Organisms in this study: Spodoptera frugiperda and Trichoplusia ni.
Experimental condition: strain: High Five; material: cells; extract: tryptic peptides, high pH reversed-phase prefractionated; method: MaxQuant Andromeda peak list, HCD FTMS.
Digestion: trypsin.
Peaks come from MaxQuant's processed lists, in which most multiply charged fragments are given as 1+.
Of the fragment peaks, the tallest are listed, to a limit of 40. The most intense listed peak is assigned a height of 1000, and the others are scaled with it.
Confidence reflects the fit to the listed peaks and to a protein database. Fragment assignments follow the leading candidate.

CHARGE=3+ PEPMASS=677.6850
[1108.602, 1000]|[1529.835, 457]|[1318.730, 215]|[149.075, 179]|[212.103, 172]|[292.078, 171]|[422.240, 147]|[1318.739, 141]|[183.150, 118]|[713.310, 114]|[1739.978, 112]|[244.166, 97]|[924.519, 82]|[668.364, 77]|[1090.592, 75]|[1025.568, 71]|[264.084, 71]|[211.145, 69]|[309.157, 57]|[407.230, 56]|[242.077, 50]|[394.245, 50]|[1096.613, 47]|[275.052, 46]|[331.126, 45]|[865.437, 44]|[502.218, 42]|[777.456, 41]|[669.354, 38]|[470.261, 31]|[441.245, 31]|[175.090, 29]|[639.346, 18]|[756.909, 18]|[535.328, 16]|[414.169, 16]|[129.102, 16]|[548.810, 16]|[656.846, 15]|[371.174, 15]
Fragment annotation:
  244.166 y2
  470.261 y4
  668.364 y6
  1108.602 y10
  1318.739 y12
  1529.835 y14
  1739.978 y16
  292.078 b2
  502.218 b4
  713.310 b6
  129.102 y1-H2O
  1090.592 y10-H2O
  756.909 y14-NH3(2+)
  264.084 a2
  183.150 PL-CO internal
  211.145 PL internal
  212.103 PN internal
  309.157 PNP internal
  371.174 C[Carbamidomethyl]PL internal
  422.240 PLPN internal
  441.245 PTNK internal
  639.346 PTNKPT internal
Match: MC[Carbamidomethyl]PLPNPIPTNKPTPEPK
Probability: 90%
Elemental formula: C90H147N23O26S2
Calculated mass: 2030.0329 Da
Cleavages seen: 7 of 17
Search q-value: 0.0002
Order taken from the database: M1-C2, P3-L4, P5-N6, P7-I8, P9-K12, P13-T14, P15-E16, P17-K18